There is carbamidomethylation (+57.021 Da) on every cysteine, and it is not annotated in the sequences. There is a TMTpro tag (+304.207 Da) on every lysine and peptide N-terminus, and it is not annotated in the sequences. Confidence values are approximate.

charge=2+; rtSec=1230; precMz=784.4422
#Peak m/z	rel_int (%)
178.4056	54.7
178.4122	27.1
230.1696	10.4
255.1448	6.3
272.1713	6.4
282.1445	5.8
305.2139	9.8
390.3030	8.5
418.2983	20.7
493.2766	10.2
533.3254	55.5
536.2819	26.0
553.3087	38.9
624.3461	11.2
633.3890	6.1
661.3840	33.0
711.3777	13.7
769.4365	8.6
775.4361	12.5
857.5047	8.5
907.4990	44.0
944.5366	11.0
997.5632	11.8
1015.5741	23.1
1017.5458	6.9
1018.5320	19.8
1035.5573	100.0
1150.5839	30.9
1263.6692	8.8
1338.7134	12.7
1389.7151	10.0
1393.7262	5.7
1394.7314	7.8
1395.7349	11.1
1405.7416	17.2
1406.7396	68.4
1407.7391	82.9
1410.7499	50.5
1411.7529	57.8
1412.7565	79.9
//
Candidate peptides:
1. LDQPVSAPPSPR (confidence 0.99)
Mods: only the fixed ones | Chemical formula: C63[13C]7H115N17[15N]2O21 | Precursor mass error: +0.5 ppm | Bonds covered: 7 of 11 | Protein match: Coiled-coil domain-containing protein 6 (CCDC6, Q16204) | Position in protein: 235-246 | Species: Homo sapiens | Measured neutral mass: 1566.870 Da | Stretches of unproven order: P4-V5, P8-S10, P11-R12
Peaks accounted for: 255.1448: y2-NH3; 272.1713: y2; 282.1445: internal-PPS; 305.2139: cleaved tag; 390.3030: a1; 418.2983: b1; 533.3254: b2; 536.2819: y5-NH3; 553.3087: y5; 624.3461: y6; 633.3890: a3; 661.3840: b3; 711.3777: y7; 775.4361: precursor-H2O²⁺; 857.5047: b5; 907.4990: y9; 944.5366: b6; 997.5632: b7-H2O; 1015.5741: b7; 1017.5458: y10-H2O; 1018.5320: y10-NH3; 1035.5573: y10; 1150.5839: y11

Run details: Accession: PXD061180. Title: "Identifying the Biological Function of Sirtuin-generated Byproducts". The sample originates from Homo sapiens. Conditions of this sample: strain: HCT116; material: cell lysate; extract: soluble fraction after 48-58 °C heat gradient; multiplexed treatments: water control, O-acetyl-ADP-ribose, ADP-ribose, nicotinamide, NAD, AMP (1 mM each). The proteins had been digested by trypsin. Peptides were fragmented with HCD and the spectra were recorded on Orbitrap Fusion Lumos.